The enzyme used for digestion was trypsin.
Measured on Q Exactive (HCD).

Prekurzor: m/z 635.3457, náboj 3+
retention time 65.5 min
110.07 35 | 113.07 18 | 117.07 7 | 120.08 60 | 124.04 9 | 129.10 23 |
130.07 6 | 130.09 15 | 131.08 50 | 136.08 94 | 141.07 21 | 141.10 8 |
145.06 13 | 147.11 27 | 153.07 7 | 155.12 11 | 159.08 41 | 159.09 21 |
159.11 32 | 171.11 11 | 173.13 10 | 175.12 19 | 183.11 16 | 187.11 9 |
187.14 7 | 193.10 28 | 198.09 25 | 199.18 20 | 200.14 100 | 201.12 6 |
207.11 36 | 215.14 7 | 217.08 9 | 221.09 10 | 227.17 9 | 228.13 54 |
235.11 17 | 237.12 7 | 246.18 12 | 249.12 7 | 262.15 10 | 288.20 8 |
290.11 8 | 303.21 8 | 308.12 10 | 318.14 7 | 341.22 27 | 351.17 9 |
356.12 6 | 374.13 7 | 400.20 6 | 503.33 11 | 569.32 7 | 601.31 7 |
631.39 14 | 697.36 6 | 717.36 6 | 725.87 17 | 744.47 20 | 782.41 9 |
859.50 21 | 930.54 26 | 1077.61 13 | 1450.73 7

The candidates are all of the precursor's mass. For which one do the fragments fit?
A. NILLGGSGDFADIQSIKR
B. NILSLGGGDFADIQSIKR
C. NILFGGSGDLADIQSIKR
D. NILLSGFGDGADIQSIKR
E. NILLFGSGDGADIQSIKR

Result: A, NILLGGSGDFADIQSIKR.

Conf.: confident
Assigned peaks: 200.14 a2+; 120.08 imm. F; 228.13 b2+; 341.22 b3+; 930.54 y8+; 859.50 y7+; 744.47 y6+; 175.12 y1+; 725.87 y14++; 631.39 y5+; 1077.61 y9+; 503.33 y4+; 782.41 y15++; 303.21 y2+; 1450.73 y14+; 697.36 y13++; 717.36 y14-NH3++